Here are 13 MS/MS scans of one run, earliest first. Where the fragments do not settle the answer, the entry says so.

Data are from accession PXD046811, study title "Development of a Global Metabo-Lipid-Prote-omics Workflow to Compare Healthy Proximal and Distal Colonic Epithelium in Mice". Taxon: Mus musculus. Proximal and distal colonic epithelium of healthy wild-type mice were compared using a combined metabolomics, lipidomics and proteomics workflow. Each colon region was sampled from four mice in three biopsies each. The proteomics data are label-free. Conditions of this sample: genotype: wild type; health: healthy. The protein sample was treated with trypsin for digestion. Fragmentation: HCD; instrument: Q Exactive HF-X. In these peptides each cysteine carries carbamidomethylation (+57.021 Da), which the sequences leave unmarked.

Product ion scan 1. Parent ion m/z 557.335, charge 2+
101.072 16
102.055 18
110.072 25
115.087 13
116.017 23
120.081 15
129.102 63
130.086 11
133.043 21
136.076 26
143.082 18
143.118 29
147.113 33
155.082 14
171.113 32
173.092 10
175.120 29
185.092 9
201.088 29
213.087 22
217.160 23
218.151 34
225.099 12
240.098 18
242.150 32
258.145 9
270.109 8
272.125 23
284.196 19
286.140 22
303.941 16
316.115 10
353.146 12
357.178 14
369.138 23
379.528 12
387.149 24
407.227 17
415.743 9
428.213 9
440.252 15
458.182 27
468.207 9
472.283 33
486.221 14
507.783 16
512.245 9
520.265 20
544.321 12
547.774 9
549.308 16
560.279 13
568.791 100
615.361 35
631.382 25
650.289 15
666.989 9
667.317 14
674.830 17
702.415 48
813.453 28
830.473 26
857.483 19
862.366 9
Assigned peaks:
147.113  y1
218.151  y2
631.382  y6
702.415  y7
830.473  y8
415.743  y8^2
472.283  y9^2
171.113  b2
284.196  b3
129.102  y1-H2O
130.086  y1-NH3
813.453  y8-NH3
407.227  y8-NH3^2
440.252  b9-NH3^2
143.118  a2
101.072  immonium Q
102.055  immonium E
Suggested sequence: GLIQAGKVEAK, probability 99%
From protein: Pyrroline-5-carboxylate reductase 3 (Pycr3, Q9DCC4) | Species: Mus musculus | Measured neutral mass: 1112.655 Da
Likely co-fragmented peptide: EQEIAAVQAR (2+, m/z 557.80): y1 175.120, b3 387.149, y5 544.321, y6 615.361, y8 857.483

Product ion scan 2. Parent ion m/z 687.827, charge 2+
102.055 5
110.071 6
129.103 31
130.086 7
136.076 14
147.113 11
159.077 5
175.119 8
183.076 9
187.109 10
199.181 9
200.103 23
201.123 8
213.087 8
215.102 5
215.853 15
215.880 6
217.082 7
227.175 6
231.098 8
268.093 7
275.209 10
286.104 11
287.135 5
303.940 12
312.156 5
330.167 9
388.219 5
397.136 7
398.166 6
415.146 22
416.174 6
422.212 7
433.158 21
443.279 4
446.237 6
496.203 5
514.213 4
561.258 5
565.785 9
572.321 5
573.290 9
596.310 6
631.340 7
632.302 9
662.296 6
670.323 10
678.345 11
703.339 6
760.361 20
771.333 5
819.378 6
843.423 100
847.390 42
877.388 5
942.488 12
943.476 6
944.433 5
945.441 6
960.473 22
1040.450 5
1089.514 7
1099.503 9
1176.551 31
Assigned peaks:
147.113  y1
388.219  y4
631.340  y7
843.423  y9
422.212  y9^2
942.488  y10
433.158  b4
129.103  y1-H2O
130.086  y1-NH3
286.104  b3-H2O
415.146  b4-H2O
514.213  b5-H2O
312.156  internal VPD
330.167  internal TEV
102.055  immonium E
Suggested sequence: DSTEVPDGSVSGPK, probability 90%
From protein: Transport and Golgi organization protein 1 homolog (Mia3, Q8BI84) | Species: Mus musculus | Measured neutral mass: 1373.639 Da
Likely co-fragmented peptide: AQSELSGAADEAAR (2+, m/z 688.33): y1 175.119, b2 200.103, b3 287.135, y4 446.237, y6 632.302, y7 703.339, y8 760.361, y9 847.390, y10 960.473, y11 1089.514, y12 1176.551

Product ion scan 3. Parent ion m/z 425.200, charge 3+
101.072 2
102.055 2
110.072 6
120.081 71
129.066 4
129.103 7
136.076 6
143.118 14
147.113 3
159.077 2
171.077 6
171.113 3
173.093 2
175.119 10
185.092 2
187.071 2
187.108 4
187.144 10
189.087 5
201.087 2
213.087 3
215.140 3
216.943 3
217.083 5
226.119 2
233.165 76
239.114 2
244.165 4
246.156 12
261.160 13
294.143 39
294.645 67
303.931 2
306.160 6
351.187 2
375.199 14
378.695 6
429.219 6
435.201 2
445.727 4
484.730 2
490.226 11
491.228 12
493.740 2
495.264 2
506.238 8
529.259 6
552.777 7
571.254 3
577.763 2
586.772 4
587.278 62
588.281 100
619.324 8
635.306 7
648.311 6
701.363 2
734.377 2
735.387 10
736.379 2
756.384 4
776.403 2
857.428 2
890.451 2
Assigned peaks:
175.119  y1
306.160  y2
435.201  y3
506.238  y4
619.324  y5
756.384  y6
378.695  y6^2
857.428  y7
429.219  y7^2
493.740  y8^2
529.259  y9^2
586.772  y10^2
217.083  b2
484.730  y8-H2O^2
577.763  y10-H2O^2
189.087  a2
102.055  immonium E
110.072  immonium H
Suggested sequence: TDAETHLAEMR, probability 90%
From protein: Nuclear mitotic apparatus protein 1 (Numa1, E9Q7G0) | Species: Mus musculus | Measured neutral mass: 1272.578 Da

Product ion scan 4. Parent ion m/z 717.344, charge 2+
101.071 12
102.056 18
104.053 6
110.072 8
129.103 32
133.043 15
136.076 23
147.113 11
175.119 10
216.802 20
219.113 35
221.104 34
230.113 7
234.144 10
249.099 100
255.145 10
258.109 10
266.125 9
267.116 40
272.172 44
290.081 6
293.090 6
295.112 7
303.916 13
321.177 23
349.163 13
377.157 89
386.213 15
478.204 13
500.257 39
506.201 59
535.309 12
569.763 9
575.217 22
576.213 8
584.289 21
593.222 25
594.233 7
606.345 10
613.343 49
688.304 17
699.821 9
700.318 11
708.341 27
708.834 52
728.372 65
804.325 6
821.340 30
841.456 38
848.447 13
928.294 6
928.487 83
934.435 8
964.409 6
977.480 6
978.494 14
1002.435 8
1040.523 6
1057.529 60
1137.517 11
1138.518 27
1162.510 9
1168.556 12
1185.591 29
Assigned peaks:
175.119  y1
272.172  y2
386.213  y3
500.257  y4
613.343  y5
728.372  y6
841.456  y7
928.487  y8
1057.529  y9
1185.591  y10
249.099  b2
377.157  b3
506.201  b4
821.340  b7
934.435  b8
1162.510  b10
255.145  y2-NH3
1168.556  y10-NH3
584.289  y10-H2O^2
575.217  b5-H2O
576.213  b5-NH3
688.304  b6-H2O
804.325  b7-NH3
221.104  a2
349.163  a3
478.204  a4
708.341  precursor-H2O^2
708.834  precursor-NH3^2
230.113  internal QE-CO
258.109  internal QE
266.125  internal HQ
101.071  immonium Q
102.056  immonium E
110.072  immonium H
Suggested sequence: [-17.0265]-QHQESLDINNPR, probability 99%
From protein: unspecific monooxygenase (Cyp2c65, Q148B1) | Species: Mus musculus | Measured neutral mass: 1432.673 Da

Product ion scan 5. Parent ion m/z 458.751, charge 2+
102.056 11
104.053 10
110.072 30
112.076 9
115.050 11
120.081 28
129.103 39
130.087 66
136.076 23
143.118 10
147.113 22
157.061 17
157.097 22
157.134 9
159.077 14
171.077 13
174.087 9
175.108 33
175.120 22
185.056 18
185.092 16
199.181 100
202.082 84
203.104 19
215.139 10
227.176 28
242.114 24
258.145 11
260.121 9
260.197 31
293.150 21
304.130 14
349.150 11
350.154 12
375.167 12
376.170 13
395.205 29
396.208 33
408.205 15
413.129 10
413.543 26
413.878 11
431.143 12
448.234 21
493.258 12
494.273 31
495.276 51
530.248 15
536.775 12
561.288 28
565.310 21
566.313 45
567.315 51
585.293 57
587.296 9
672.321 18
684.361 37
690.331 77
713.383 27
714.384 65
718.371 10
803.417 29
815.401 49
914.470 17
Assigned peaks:
147.113  y1
260.197  y2
561.288  y5
690.331  y6
803.417  y7
227.176  b2
129.103  y1-H2O
130.087  y1-NH3
672.321  y6-H2O
199.181  a2
431.143  internal EGED
102.056  immonium E
Suggested sequence: LLEGEDIK, probability 99%
From protein: Keratin, type I cytoskeletal 20 (Krt20, Q9D312) | Species: Mus musculus | Measured neutral mass: 915.487 Da
Likely co-fragmented peptide: TTTSAVMVHCLR (3+, m/z 459.23): y1 175.120, b2 203.104, y3 448.234, y4 585.293, y5 684.361, y6 815.401, y7 914.470

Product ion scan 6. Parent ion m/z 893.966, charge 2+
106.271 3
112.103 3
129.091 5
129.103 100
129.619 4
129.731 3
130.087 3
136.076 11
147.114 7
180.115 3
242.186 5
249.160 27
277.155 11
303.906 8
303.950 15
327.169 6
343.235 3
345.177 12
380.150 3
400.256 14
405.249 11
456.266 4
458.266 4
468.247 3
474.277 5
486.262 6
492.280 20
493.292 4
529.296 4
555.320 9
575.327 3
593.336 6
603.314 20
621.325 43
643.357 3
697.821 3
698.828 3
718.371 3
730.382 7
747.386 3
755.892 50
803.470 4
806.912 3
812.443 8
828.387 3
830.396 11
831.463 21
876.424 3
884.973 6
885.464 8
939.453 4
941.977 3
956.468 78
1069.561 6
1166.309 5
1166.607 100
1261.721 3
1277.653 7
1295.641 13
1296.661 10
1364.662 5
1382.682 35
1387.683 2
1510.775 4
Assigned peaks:
147.114  y1
343.235  y3
400.256  y4
529.296  y5
730.382  y7
956.468  y9
1069.561  y10
1166.607  y11
1295.641  y12
1382.682  y13
1510.775  y14
755.892  y14^2
812.443  y15^2
277.155  b2
405.249  b3
492.280  b4
621.325  b5
718.371  b6
831.463  b7
1387.683  b12
129.103  y1-H2O
130.087  y1-NH3
939.453  y9-NH3
1364.662  y13-H2O
747.386  y14-NH3^2
474.277  b4-H2O
603.314  b5-H2O
249.160  a2
803.470  a7
242.186  internal LK
327.169  internal KSE-H2O
345.177  internal KSE
136.076  immonium Y
Suggested sequence: YLKSEPIPESNEGPVK, probability 99%
From protein: Protein disulfide-isomerase A3 (Pdia3, P27773) | Species: Mus musculus | Measured neutral mass: 1785.917 Da

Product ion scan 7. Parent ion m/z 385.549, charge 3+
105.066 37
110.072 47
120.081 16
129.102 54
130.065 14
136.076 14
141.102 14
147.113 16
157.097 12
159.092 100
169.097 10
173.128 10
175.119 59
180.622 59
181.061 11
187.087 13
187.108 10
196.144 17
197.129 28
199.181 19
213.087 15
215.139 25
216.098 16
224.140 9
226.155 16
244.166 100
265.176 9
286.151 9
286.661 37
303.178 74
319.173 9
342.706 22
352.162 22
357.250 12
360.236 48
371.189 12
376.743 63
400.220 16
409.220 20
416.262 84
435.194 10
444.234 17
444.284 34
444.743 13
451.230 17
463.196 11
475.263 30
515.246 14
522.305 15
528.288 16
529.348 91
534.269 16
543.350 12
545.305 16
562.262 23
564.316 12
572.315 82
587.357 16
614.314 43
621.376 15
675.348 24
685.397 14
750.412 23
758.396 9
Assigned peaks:
175.119  y1
409.220  y3
522.305  y4
621.376  y5
750.412  y6
528.288  y9^2
197.129  b2
534.269  b5
110.072  immonium H
120.081  immonium F
Suggested sequence: VPAHEVLFSR, probability 99%
From protein: Dysferlin (Dysf, Q9ESD7) | Species: Mus musculus | Measured neutral mass: 1153.625 Da
Likely co-fragmented peptide: SQVDHVIWPDGKR (4+, m/z 384.95): b2 216.098, y3 360.236, y4 475.263, y5 572.315, y6 758.396

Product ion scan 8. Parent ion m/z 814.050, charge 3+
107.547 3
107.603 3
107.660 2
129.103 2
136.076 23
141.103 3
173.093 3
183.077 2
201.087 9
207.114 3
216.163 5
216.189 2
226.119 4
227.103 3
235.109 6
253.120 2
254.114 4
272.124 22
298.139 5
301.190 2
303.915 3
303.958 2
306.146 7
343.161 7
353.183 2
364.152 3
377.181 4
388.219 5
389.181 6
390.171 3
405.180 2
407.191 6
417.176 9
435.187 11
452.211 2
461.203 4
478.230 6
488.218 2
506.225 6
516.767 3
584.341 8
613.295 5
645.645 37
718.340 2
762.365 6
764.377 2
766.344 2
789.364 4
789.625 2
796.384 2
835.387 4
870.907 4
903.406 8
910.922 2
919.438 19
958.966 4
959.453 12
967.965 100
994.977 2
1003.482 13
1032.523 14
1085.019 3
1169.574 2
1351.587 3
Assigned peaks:
301.190  y3
388.219  y4
584.341  y6
1032.523  y10
516.767  y10^2
1169.574  y11
835.387  y16^2
870.907  y17^2
919.438  y18^2
967.965  y19^2
1003.482  y20^2
1085.019  y21^2
201.087  b2
272.124  b3
435.187  b4
506.225  b5
129.103  y1-H2O
910.922  y18-NH3^2
958.966  y19-H2O^2
959.453  y19-NH3^2
994.977  y20-NH3^2
183.077  b2-H2O
254.114  b3-H2O
417.176  b4-H2O
488.218  b5-H2O
173.093  a2
407.191  a4
478.230  a5
207.114  internal AY-CO
235.109  internal AY
306.146  internal AAY
353.183  internal PPAS
377.181  internal AAYA
136.076  immonium Y
Suggested sequence: EAAYAPPASGNQNHPGMYPVSGPK, probability 99%
From protein: Lipoma-preferred partner homolog (Lpp, Q8BFW7) | Species: Mus musculus | Measured neutral mass: 2439.128 Da

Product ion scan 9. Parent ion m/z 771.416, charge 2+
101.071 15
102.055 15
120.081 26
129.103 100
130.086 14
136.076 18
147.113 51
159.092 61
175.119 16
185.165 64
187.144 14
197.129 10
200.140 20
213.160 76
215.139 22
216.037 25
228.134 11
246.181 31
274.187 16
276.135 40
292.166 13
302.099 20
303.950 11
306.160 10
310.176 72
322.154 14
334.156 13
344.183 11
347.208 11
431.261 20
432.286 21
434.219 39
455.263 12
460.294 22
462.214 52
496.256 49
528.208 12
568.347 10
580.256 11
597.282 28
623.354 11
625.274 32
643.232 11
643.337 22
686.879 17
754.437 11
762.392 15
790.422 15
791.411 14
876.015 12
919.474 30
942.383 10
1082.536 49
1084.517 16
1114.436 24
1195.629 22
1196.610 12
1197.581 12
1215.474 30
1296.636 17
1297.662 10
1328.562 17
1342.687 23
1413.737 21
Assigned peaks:
147.113  y1
246.181  y2
432.286  y4
790.422  y7
919.474  y8
1082.536  y9
1195.629  y10
1342.687  y11
1413.737  y12
200.140  b2
347.208  b3
460.294  b4
623.354  b5
1197.581  b10
1296.636  b11
129.103  y1-H2O
130.086  y1-NH3
101.071  immonium Q
102.055  immonium E
120.081  immonium F
136.076  immonium Y
Suggested sequence: KAFLYEQTESVVK, probability 99%
From protein: Ras GTPase-activating-like protein IQGAP2 (Iqgap2, Q3UQ44) | Species: Mus musculus | Measured neutral mass: 1540.817 Da
Likely co-fragmented peptide: IVITGDADIDHDQE (2+, m/z 770.86): b2 213.160, y4 528.208, y5 643.232, y8 942.383, y10 1114.436, y11 1215.474, y12 1328.562

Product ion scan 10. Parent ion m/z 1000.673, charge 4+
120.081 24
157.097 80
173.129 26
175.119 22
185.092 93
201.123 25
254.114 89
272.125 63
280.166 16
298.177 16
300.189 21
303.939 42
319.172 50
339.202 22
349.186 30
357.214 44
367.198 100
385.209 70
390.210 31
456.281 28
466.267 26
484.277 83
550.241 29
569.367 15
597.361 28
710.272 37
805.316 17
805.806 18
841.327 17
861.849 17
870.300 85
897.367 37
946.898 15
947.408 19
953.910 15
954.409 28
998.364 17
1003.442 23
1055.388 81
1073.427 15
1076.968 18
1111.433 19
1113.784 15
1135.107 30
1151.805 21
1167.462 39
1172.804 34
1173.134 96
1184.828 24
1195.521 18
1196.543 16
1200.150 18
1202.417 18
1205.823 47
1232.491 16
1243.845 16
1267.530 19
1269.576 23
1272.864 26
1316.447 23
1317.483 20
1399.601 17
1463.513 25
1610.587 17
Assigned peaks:
175.119  y1
319.172  y3
390.210  y4
550.241  y5
710.272  y6
870.300  y7
998.364  y8
1055.388  y9
1202.417  y10
1316.447  y11
1463.513  y12
1610.587  y13
805.806  y13^2
1111.433  y28^3
1135.107  y29^3
1172.804  y30^3
1205.823  y31^3
185.092  b2
272.125  b3
385.209  b4
484.277  b5
597.361  b6
254.114  b3-H2O
367.198  b4-H2O
466.267  b5-H2O
157.097  a2
357.214  a4
456.281  a5
569.367  a6
173.129  internal SI-CO
201.123  internal SI
280.166  internal PSI-H2O
298.177  internal PSI
120.081  immonium F
1173.134  y30^3+i
Suggested sequence: SPSIVLADADMEHAVDQCHEALFFNM[+15.9949]GQCCCAGSR, probability 99%
From protein: Aldehyde dehydrogenase X, mitochondrial (Aldh1b1, Q9CZS1) | Species: Mus musculus | Measured neutral mass: 3998.663 Da

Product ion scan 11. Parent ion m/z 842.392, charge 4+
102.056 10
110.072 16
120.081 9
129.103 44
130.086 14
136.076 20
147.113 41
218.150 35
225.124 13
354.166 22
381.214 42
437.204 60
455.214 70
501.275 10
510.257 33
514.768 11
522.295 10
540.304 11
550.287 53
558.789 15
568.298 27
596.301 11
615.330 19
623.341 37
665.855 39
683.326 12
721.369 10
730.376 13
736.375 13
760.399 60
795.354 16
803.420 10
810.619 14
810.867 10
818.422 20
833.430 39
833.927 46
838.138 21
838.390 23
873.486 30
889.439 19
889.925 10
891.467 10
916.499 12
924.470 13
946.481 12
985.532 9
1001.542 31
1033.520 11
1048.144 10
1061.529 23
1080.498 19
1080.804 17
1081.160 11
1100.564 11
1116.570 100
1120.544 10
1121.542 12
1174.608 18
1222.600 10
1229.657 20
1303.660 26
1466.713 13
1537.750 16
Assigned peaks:
147.113  y1
985.532  y8
1100.564  y9
889.439  y14^2
891.467  b8
514.768  b9^2
795.354  b14^2
129.103  y1-H2O
130.086  y1-NH3
838.138  precursor-NH3^4
102.056  immonium E
110.072  immonium H
120.081  immonium F
136.076  immonium Y
838.390  precursor-NH3^4+i
Suggested sequence: KPFGNSLFHMEDGEPYCEKDYINLFSTK, probability 60%
Measured neutral mass: 3365.539 Da
Likely co-fragmented peptide: QLLHNFPPDQLTSSGAPFWSGPK (3+, m/z 842.09): y6 721.369, y7 818.422, y9 946.481, y11 1120.544

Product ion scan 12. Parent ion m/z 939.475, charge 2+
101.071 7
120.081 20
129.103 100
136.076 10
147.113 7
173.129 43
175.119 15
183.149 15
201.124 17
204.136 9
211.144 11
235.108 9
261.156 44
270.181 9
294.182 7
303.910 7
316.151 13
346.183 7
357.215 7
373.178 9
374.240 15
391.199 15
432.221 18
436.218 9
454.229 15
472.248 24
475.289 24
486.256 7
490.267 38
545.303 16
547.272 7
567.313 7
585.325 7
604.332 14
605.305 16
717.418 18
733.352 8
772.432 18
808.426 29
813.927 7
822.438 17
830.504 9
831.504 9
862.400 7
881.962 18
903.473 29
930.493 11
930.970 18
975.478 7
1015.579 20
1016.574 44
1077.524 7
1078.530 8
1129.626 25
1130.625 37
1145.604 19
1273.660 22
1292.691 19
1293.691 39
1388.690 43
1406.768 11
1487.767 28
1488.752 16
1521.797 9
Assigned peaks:
175.119  y1
432.221  y3
545.303  y4
772.432  y6
903.473  y7
1145.604  y9
1273.660  y10
1388.690  y11
1487.767  y12
808.426  y13^2
881.962  y14^2
391.199  b3
490.267  b4
733.352  b6
862.400  b7
975.478  b8
235.108  a2
930.970  precursor-NH3^2
101.071  immonium Q
120.081  immonium F
Suggested sequence: DFKVDQEIMNIIQER, probability 99%
From protein: NADH dehydrogenase [ubiquinone] 1 beta subcomplex subunit 10 (Ndufb10, Q9DCS9) | Species: Mus musculus | Measured neutral mass: 1876.935 Da
Likely co-fragmented peptide: VGLSDLYNGQILETIGGK (2+, m/z 939.01): y1 147.113, y2 204.136, y3 261.156, b3 270.181, b4 357.215, y4 374.240, y5 475.289, b6 585.325, y6 604.332, y7 717.418, y8 830.504, y10 1015.579, y11 1129.626, y12 1292.691

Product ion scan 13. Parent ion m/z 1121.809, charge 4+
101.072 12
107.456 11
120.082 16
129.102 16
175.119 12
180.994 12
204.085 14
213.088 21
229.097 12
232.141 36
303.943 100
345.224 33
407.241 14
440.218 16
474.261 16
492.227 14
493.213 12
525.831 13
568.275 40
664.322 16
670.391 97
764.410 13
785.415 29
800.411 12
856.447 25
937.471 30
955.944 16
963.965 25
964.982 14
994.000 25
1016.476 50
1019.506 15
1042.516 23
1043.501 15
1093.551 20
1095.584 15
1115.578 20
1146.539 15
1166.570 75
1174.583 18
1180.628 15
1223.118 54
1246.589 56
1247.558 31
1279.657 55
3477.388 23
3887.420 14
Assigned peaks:
175.119  y1
232.141  y2
345.224  y3
474.261  y4
670.391  y6
785.415  y7
856.447  y8
1016.476  y9
1246.589  y11
963.965  y17^2
407.241  b4
937.471  b16^2
994.000  b17^2
1166.570  b20^2
1223.118  b21^2
1279.657  b22^2
1042.516  b27^3
800.411  b14-H2O^2
1093.551  b19-NH3^2
213.088  internal PD
440.218  internal PDLN
568.275  internal PDLNQ
101.072  immonium Q
120.082  immonium F
Suggested sequence: VLHGITSYYHEFLGQQISEELIPDLNQITECADPVELGR, probability 90%
From protein: Protein Hook homolog 1 (Hook1, Q8BIL5) | Species: Mus musculus | Measured neutral mass: 4483.207 Da